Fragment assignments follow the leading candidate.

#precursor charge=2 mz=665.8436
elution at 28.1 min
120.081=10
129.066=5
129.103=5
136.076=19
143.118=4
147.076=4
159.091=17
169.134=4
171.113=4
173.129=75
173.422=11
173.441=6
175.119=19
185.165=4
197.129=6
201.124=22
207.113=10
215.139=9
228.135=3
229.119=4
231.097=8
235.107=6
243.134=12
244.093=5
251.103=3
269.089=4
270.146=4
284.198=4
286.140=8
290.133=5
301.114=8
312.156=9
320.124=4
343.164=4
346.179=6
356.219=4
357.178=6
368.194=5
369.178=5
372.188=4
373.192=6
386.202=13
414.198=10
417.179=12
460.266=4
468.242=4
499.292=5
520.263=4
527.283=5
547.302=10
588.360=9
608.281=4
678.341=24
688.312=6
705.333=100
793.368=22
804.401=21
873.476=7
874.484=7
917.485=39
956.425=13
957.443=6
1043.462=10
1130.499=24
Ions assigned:
705.333: y7
917.485: y9
804.401: y8
175.119: y1
386.202: a5
120.081: immonium F
414.198: b5
301.114: b4
286.140: DGI internal
357.178: ADGI internal
688.312: y7-17
129.066: b2
499.292: a6
527.283: b6
244.093: b3
608.281: y6
320.124: FGD internal
284.198: GIL internal
Suggested sequence: GADGILVPGGFGDR
Chance of being right: 99%
Runners-up: -
PTMs: none
Formula: C58H91N17O19
Calculated mass: 1329.6677 Da
Mass error: +3.7 ppm
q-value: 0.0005
Precursor neutral mass: 1329.673 Da
Residues whose order the peaks leave open: G1-A2, G9-D13

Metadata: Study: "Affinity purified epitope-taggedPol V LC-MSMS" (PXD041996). The sample under study is from Arabidopsis thaliana. Sample conditions: strain: T87 cell line; material: cultured cells; genotype: stably expressing 3xFLAG-10xHis-NRPE1 and GFP; extract: anti-FLAG affinity purified Pol V complex; medium: JPL3 medium. Proteolysis: trypsin. Instrument and fragmentation method: Q Exactive, HCD.